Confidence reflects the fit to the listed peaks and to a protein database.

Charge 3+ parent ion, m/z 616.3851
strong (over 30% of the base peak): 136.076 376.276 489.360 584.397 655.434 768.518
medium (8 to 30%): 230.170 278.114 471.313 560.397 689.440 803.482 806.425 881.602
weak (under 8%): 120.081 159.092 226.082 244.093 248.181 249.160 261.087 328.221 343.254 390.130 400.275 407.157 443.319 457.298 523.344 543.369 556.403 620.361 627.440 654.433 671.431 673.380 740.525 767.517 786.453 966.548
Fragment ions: 376.276 is y(1), 489.360 is y(2), 560.397 is y(3), 689.440 is y(4), 803.482 is y(5), 966.548 is y(6), 343.254 is b(1), 400.275 is b(2), 471.313 is b(3), 584.397 is b(4), 655.434 is b(5), 768.518 is b(6), 881.602 is b(7), 543.369 is y(3)-NH3, 671.431 is y(4)-H2O, 786.453 is y(5)-NH3, 443.319 is a(3), 556.403 is a(4), 627.440 is a(5), 740.525 is a(6), 226.082 is int(NE-H2O), 244.093 is int(NE), 278.114 is int(YN), 407.157 is int(YNE), 136.076 is immonium Y, 230.170 is tag ion
Peptide: (tmt)-LGALALIYNEALK(tmt) [99%]
Elemental formula: C81[13C]8H149N17[15N]2O22 | Monoisotopic mass: 1846.1334 Da | Precursor mass error: +0.1 ppm | Cleavages seen: 12 of 12 | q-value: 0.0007 | Organism: Homo sapiens | Neutral mass: 1846.133 Da

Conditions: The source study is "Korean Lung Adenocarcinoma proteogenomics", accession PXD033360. The biological source of the sample is Homo sapiens. The sample: material: lung tissue; clinical group: never-smoker lung adenocarcinoma without EGFR or ALK alteration; extract: tryptic peptides, high-pH reversed-phase fraction, global proteome; fraction: 5. Digested with trypsin. Fragmentation was carried out by HCD, with Q Exactive as the instrument.